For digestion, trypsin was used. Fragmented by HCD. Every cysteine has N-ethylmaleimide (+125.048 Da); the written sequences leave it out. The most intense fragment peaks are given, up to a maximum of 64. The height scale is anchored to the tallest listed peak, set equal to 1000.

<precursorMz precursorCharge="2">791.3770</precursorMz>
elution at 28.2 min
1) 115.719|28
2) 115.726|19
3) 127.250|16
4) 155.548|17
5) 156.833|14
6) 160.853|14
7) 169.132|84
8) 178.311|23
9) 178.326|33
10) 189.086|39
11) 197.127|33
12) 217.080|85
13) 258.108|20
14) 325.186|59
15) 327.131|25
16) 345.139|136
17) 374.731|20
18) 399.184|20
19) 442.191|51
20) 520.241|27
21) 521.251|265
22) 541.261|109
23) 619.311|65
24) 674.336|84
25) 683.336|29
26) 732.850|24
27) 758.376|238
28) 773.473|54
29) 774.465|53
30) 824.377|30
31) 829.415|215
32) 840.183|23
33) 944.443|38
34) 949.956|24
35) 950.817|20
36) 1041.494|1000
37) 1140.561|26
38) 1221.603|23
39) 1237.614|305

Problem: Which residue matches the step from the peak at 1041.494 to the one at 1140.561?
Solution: Taking the difference yields 99.067, in agreement with valine (V), residue mass 99.068.

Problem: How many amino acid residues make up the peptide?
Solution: 15 amino acid residues.

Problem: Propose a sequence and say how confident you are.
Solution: {"SEQPVPDAPPSQSSR": "confident"}

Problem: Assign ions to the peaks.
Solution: {"758.376": "y7", "829.415": "y8", "944.443": "y9", "1041.494": "y10", "521.251": "y10^2+", "1140.561": "y11", "1237.614": "y12", "619.311": "y12^2+", "683.336": "y13^2+", "217.080": "b2", "345.139": "b3", "442.191": "b4", "541.261": "b5", "824.377": "b8", "674.336": "y13-H2O^2+", "327.131": "b3-H2O", "189.086": "a2", "169.132": "int. PV-CO", "197.127": "int. PV", "258.108": "int. EQ", "325.186": "int. QPV"}